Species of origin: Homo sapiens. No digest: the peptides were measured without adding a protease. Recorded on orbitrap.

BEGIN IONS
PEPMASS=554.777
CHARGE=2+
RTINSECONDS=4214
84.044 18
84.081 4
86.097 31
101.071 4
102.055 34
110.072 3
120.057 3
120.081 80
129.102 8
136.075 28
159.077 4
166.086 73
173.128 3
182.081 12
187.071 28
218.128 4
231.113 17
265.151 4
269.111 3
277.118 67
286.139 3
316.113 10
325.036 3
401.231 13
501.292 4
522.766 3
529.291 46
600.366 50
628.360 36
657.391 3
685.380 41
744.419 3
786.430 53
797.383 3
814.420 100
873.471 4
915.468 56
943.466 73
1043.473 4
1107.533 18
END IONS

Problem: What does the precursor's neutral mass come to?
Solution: 1107.539 Da, found by subtracting 1.00728 from the m/z and multiplying the difference by 2.

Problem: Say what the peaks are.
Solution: y1 +F = 166.09 | b3 +RLM = 401.23 | b4 +Q = 529.29 | b4^2+ = 265.15 | b5 +V = 628.36 | b6 +G = 685.38 | b7 +E = 814.42 | b8 +E = 943.47 | y2-H2O = 277.12 | a4 = 501.29 | a5 = 600.37 | a7 = 786.43 | a8 = 915.47 | internal GE-CO = 159.08 | internal GE = 187.07 | internal VGE = 286.14 | internal GEE = 316.11 | immonium E-H2O = 84.04 | immonium L/I = 86.10 | immonium Q = 101.07 | immonium E = 102.06 | immonium F = 120.08

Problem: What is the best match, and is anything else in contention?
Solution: {"RLMQVGEEF": "99%"}